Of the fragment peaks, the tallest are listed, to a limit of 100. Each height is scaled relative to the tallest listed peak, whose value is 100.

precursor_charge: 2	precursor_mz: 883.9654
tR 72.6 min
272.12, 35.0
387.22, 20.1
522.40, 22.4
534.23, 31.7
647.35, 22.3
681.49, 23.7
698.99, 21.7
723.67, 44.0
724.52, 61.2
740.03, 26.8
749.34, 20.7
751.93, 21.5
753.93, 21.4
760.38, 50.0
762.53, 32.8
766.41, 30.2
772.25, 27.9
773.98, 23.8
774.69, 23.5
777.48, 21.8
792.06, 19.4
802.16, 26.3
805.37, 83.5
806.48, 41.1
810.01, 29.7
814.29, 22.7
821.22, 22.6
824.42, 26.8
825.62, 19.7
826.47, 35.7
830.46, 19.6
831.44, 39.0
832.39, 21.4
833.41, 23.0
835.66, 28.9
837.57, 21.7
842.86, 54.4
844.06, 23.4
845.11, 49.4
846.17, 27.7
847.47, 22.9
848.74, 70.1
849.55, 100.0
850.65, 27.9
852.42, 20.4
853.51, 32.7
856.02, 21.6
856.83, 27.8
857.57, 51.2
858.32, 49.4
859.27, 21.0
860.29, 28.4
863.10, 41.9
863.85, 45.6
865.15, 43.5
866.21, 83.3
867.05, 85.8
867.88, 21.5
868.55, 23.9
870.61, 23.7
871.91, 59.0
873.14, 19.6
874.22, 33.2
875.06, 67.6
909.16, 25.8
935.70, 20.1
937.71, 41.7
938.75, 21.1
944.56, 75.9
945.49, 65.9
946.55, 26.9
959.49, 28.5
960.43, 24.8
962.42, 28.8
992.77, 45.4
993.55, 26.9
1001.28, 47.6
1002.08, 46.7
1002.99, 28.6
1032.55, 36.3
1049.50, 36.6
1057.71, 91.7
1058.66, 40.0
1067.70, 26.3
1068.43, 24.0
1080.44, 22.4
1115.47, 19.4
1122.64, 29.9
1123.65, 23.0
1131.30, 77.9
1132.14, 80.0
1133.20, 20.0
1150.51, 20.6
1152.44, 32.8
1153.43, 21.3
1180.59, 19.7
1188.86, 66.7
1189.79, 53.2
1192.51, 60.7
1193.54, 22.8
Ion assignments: y4 522.40 | y7 805.37 | y9 1032.55 | y10 1192.51 | y13²⁺ 753.93 | b8 962.42 | p-H2O²⁺ 875.06 | y7 13C 806.48 | y10 13C 1193.54
Best hit: FINTVC[Carbamidomethyl]NIPSVSLFR
Reliability: high, 90%
Chemical formula: C80H127N21O22S
Cleavages seen: 5 of 14
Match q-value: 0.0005
Neutral mass: 1765.916 Da

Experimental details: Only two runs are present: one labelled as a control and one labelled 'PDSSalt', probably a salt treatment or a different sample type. The protease used was trypsin. Fragmented using CID. Fragment tolerance: 0.5 m/z.